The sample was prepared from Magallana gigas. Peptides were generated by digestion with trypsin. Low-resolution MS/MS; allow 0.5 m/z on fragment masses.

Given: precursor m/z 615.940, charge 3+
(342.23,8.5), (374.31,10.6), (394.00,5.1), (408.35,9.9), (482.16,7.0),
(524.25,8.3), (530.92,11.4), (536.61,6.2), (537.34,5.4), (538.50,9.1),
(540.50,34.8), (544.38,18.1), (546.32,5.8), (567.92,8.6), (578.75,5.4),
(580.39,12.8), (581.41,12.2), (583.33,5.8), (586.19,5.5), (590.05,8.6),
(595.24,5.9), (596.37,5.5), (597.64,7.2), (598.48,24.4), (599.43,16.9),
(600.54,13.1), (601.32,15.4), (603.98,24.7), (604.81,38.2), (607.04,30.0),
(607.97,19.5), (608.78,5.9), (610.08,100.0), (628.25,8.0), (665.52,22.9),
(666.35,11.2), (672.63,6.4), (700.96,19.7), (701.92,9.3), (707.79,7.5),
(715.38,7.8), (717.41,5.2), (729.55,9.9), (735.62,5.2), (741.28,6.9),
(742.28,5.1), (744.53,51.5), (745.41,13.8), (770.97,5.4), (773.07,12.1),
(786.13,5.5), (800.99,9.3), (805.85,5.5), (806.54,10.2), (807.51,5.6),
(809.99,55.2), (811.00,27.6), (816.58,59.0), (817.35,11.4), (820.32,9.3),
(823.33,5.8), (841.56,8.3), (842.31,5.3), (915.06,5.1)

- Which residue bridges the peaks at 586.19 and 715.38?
  The distance between the peaks is 129.19, which fits the residue mass of glutamate (E), 129.04.

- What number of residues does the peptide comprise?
  Residue count: 17.

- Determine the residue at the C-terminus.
  Lysine, symbol K.

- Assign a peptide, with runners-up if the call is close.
  QVMSAEIGEDAEC[Carbamidomethyl]HAAK (firm)

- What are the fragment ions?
  * 610.08 = parent-H2O^3
* 816.58 = b8
* 809.99 = y15^2
* 744.53 = y14^2
* 540.50 = y15^3
* 665.52 = y12^2
* 700.96 = y13^2
* 544.38 = y10^2
* 530.92 = b10^2
* 342.23 = b3-NH3
* 841.56 = b16-H2O^2
* 628.25 = b6-H2O
* 715.38 = y6
* 741.28 = b7-H2O
* 586.19 = y5

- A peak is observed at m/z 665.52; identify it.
  m/z 665.52 is due to y12^2, that is, the last 12 residues (EIGEDAECHAAK), charge 2+.

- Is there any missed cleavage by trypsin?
  Zero.

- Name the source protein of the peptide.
  Importin-7 (CGI_10022530, K1QD40), residues 872 to 888 (other genes whose proteins hold it: 1).